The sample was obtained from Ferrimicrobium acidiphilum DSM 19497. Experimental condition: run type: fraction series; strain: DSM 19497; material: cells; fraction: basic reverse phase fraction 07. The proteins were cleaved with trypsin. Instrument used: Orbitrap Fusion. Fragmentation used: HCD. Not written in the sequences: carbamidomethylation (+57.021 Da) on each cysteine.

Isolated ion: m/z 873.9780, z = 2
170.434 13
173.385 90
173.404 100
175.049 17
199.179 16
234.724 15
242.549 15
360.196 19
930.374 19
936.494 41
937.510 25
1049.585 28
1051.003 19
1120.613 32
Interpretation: LLGDDLALAVLEAFMR 60%
Observed mass: 1745.941 Da
Annotated peaks:
936.494 y8
1049.585 y9
1120.613 y10
199.179 a2